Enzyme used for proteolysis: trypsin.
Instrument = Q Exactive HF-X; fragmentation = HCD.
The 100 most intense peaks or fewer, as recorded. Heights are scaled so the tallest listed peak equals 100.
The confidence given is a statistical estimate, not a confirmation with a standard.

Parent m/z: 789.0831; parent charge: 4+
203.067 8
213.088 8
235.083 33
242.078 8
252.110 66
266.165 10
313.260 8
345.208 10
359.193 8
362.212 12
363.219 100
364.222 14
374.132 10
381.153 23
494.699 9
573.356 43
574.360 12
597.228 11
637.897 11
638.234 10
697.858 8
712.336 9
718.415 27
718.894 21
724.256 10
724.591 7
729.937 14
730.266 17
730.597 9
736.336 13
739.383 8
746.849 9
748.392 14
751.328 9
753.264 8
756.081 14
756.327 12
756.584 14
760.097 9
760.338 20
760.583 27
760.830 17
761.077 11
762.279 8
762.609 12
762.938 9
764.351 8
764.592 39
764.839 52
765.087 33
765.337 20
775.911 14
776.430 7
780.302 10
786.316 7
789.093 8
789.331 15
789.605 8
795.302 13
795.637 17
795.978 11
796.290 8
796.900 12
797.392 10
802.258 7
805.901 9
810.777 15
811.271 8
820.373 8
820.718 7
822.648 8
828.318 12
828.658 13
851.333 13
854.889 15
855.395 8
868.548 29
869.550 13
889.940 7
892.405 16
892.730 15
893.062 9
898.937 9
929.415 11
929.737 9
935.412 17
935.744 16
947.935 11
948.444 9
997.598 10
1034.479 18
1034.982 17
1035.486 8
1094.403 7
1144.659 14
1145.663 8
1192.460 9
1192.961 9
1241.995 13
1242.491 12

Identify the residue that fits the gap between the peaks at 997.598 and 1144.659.
A residue mass of 147.068, that of phenylalanine (F), matches the observed gap of 147.061.

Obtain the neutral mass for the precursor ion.
3152.303 Da [(m/z − 1.00728) × 4].

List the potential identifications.
NHETDGGS[Phospho]AHGDDDDDGPHFEPVVPLPDK[Label:2H(4)]
Probability: 95%
Also possible: none

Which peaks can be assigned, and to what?
y2 at 266.165, y3 at 363.219, y5 at 573.356, y8 at 868.548, y9 at 997.598, y10 at 1144.659, y14^2 at 775.911, y19^2 at 1034.479, b2 at 252.110, b3 at 381.153, b5 at 597.228, b15^2 at 802.258, y3-H2O at 345.208, b2-NH3 at 235.083, b9-H3PO4 at 851.333, b10-H3PO4^2 at 494.699, b15-H3PO4^2 at 753.264, b16-H3PO4^2 at 810.777, b21-H3PO4^2 at 1094.403, b23-H3PO4^2 at 1192.460, b24-H3PO4^2 at 1241.995, precursor-H3PO4^4 at 764.592, int PD at 213.088, y3+i at 364.222, y5+i at 574.360, precursor-H3PO4^4+i at 764.839, precursor-H3PO4^4+2i at 765.087, precursor-H3PO4^4+3i at 765.337, y8+i at 869.550, y19^2+i at 1034.982, y19^2+2i at 1035.486, y10+i at 1145.663, b23-H3PO4^2+i at 1192.961, b24-H3PO4^2+i at 1242.491

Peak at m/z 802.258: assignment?
m/z 802.258 is due to b15^2, that is, the first 15 residues (NHETDGGSAHGDDDD), charge 2+.